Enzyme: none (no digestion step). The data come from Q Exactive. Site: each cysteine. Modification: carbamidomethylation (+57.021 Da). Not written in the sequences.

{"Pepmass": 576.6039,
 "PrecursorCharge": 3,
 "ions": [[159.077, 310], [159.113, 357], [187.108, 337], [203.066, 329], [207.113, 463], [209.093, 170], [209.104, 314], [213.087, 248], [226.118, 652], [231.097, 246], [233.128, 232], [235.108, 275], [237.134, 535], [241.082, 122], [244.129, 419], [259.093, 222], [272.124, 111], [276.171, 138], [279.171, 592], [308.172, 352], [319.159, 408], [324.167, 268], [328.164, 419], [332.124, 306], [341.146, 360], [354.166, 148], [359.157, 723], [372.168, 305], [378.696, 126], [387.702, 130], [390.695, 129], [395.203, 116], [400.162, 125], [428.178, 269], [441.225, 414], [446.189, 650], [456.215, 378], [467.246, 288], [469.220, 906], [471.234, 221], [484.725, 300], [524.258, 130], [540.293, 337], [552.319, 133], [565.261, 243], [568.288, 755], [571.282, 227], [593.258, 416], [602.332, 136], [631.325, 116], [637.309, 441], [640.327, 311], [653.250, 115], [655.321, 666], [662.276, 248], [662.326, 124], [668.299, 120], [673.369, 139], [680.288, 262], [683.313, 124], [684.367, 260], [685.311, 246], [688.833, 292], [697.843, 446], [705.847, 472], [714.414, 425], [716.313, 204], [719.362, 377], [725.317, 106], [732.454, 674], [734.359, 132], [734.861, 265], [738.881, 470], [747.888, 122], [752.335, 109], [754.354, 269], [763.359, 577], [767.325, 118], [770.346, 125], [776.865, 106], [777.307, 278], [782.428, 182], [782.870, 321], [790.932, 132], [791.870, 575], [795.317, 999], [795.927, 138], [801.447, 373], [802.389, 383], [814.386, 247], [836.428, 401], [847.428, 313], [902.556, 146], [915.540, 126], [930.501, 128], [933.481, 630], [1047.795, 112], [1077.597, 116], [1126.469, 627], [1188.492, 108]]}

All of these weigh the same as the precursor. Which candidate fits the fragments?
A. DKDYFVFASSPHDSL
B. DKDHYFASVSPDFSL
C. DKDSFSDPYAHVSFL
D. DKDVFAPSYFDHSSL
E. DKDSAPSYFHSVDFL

C, peptide DKDSFSDPYAHVSFL. Count the b and y ions that match: 3 for A, 3 for B, 14 for C, 3 for D and 6 for E.

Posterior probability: 99%
Assigned peaks:
- 795.317: b7
- 469.220: internal PYAH
- 568.288: internal PYAHV
- 359.157: b3
- 655.321: internal PYAHVS
- 226.118: b2-H2O
- 446.189: b4
- 933.481: y8
- 1126.469: b10
- 279.171: y2
- 244.129: b2
- 593.258: b5
- 836.428: y7
- 341.146: b3-H2O
- 308.172: internal AHV
- 372.168: internal YAH
- 467.246: y8(2+)
- 777.307: b7-H2O
- 428.178: b4-H2O
- 324.167: internal HVS
- 680.288: b6
- 662.276: b6-H2O
- 565.261: a5
- 471.234: internal YAHV
- 716.313: b13-H2O(2+)
- 673.369: y6
- 602.332: y5
- 767.325: a7
- 395.203: internal AHVS
- 725.317: b13(2+)